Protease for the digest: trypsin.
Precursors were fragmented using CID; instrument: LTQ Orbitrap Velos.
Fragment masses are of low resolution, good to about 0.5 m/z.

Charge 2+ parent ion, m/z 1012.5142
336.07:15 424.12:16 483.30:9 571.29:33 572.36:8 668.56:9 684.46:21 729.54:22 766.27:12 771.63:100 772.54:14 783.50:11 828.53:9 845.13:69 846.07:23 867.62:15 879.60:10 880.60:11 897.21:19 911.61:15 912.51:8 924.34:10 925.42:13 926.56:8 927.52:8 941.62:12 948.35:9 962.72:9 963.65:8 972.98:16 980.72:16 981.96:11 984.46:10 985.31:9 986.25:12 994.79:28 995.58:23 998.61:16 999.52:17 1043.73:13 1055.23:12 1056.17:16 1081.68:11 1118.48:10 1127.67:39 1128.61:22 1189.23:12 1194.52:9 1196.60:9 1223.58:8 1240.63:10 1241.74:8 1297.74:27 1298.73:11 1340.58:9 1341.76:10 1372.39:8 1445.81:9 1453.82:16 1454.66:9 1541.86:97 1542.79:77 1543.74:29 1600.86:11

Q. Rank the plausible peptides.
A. TYAFPFGIESQVLFYNK
Certainty: 99%
Alternatives: nothing close

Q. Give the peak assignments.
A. 571.29: y4, 684.46: y5 +L, 783.50: y6 +V, 911.61: y7 +Q, 998.61: y8 +S, 1127.67: y9 +E, 1240.63: y10 +I, 1297.74: y11 +G, 1541.86: y13 +PF, 771.63: y13^2+, 845.13: y14^2+ +F, 880.60: y15^2+ +A, 336.07: b3 +TYA, 483.30: b4 +F, 1340.58: b12, 1453.82: b13 +L, 1600.86: b14 +F, 879.60: b8-H2O, 1223.58: b11-H2O, 572.36: y4 isotope, 912.51: y7 isotope, 1128.61: y9 isotope, 1298.73: y11 isotope, 1454.66: b13 isotope, 1542.79: y13 isotope

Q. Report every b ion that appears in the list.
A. b3, b4, b12, b13 and b14.

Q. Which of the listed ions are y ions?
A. y4, y5, y6, y7, y8, y9, y10, y11, y13, y14 and y15.